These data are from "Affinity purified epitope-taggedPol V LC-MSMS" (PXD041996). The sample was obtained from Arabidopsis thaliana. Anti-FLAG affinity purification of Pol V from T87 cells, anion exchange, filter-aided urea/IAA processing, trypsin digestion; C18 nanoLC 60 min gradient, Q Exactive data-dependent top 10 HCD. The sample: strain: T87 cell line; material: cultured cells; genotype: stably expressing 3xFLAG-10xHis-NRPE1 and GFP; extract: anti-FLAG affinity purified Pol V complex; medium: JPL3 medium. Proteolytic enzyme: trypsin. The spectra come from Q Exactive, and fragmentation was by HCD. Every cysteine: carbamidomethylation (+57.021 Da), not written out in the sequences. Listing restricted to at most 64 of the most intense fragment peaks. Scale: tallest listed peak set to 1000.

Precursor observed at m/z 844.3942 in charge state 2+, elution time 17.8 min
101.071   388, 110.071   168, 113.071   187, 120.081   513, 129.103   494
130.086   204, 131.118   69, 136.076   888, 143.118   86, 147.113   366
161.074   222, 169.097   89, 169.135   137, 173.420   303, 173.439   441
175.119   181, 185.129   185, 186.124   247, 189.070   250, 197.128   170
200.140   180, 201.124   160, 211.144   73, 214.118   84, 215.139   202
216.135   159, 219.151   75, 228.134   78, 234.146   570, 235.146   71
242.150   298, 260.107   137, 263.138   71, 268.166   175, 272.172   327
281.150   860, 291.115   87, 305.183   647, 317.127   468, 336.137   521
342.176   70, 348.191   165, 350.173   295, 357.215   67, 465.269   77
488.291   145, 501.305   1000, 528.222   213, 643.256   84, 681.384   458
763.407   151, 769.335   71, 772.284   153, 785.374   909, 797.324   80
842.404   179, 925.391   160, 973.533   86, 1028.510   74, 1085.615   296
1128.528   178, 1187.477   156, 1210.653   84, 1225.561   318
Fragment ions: 501.305 = y5; 305.183 = y3; 234.146 = y2; 120.081 = Imm-F; 129.103 = y1-H2O; 317.127 = b3; 101.071 = Imm-Q; 147.113 = y1; 189.070 = b2; 161.074 = a2; 528.222 = b5-NH3; 130.086 = y1-NH3; 268.166 = int PVA; 110.071 = Imm-H; 925.391 = b8; 216.135 = y2-H2O; 1187.477 = b10; 763.407 = y7; 797.324 = b7; 1028.510 = y9; 769.335 = a7
Proposed peptide: GMQVEDHQFDPVASK (firm, 99%)
Modified residues: none
Error: +4.0 ppm
Intensity explained: 40%
Backbone bonds with an ion: 9 of 14
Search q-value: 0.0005
Measured neutral mass: 1686.774 Da
Order not shown by the fragments: G1-M2, V4-D6, F9-D10, P11-V12